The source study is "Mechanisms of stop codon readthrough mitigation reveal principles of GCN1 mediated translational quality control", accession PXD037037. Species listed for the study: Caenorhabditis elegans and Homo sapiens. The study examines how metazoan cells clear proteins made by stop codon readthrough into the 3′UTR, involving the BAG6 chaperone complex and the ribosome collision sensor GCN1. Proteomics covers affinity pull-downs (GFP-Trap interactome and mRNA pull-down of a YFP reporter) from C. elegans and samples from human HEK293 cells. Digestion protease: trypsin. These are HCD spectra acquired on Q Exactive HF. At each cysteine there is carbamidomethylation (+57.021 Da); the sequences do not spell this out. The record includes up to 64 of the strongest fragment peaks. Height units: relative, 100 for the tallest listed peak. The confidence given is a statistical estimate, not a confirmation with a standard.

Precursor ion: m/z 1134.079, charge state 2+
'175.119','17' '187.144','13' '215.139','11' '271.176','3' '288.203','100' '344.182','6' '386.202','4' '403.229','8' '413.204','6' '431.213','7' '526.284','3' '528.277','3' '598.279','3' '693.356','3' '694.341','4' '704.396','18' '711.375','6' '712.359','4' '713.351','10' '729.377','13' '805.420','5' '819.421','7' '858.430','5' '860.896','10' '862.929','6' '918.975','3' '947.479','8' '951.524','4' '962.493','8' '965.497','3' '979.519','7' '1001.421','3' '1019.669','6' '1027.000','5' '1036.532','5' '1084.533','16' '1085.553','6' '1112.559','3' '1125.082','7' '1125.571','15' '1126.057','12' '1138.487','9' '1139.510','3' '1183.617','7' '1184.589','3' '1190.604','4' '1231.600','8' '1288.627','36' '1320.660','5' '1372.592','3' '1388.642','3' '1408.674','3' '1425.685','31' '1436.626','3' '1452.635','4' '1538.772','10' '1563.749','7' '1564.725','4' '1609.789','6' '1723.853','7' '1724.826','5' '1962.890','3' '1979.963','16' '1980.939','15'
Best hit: TIESLNALHGFHQDTTVDLR (99%)
Theoretical neutral mass: 2266.1342 Da | Share of listed intensity explained: 78% | Protein: Protein F37C4.5 (F37C4.5, O44400) | Order not shown by the fragments: T1-I2, T15-V17
Peak identities:
ion	m/z
y1	175.119
a2	187.144
b2	215.139
y2-NH3	271.176
y2	288.203
b3	344.182
y3-NH3	386.202
y3	403.229
b4-H2O	413.204
b4	431.213
b5-H2O	526.284
y6	704.396
b7-H2O	711.375
b7-NH3	712.359
y12^2	713.351
b7	729.377
y7	819.421
y16^2	918.975
y8	947.479
a9	951.524
y17^2	962.493
b9	979.519
y18^2	1027.000
b10	1036.532
y9	1084.533
precursor-H2O^2	1125.082
precursor-NH3^2	1125.571
b11	1183.617
y10	1231.600
y11	1288.627
b12	1320.660
y12-NH3	1408.674
y12	1425.685
y13	1538.772
b14	1563.749
y14	1609.789
y15	1723.853
b18-NH3	1962.890
b18	1979.963